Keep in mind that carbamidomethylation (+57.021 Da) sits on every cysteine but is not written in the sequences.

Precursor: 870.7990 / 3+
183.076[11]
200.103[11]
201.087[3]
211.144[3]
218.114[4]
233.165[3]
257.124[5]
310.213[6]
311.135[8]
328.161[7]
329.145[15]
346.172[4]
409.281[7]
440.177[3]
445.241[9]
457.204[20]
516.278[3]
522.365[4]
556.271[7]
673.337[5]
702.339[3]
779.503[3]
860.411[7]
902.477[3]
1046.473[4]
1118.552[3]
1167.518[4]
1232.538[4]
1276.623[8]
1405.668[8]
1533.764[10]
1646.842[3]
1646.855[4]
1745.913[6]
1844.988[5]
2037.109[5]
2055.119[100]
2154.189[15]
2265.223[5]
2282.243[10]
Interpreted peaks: y6 673.337, y8 902.477, y10 1118.552, y12 1276.623, y13 1405.668, y14 1533.764, y15 1646.842, y16 1745.913, y17 1844.988, y19 2055.119, y20 2154.189, y21 2282.243, b2 201.087, b3 329.145, b4 457.204, b5 556.271, y19-H2O 2037.109, y21-NH3 2265.223, b2-H2O 183.076, b3-H2O 311.135, b4-NH3 440.177, int. AQ 200.103, int. PI 211.144, int. QQ 257.124, int. VPI 310.213, int. AQQ 328.161, int. VPIV 409.281, int. PIVVL 522.365
Top hit: [Acetyl]-SAQQVPIVVLKEGTSETKGNQAQR, very high, 99%
Modifications: acetylation on the N-terminus | Bonds covered: 13 of 23 | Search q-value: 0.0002 | Precursor neutral mass: 2609.375 Da | Residues the ladder does not order: S1-A2, P6-I7, G13-T14, S15-E16, T17-K18, G19-R24

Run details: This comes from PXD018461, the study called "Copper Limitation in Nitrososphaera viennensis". Taxon: Nitrososphaera viennensis EN76. The study examines how the soil ammonia-oxidizing archaeon Nitrososphaera viennensis responds to copper limitation induced by the chelator TETA. Transcriptomics compared copper-limited and copper-replete cultures. Proteomics covered only two copper-limited cultures harvested on day 13, with no control proteomes. Conditions of this sample: strain: EN76; material: cells; treatment: copper limitation (TETA chelator); time: 13 days; extract: TRIzol protein extract. Protein digestion was performed with trypsin. The instrument was Q Exactive Plus. These are deconvoluted peaks, so an ion of higher charge, the precursor included, can appear at its 1+ m/z.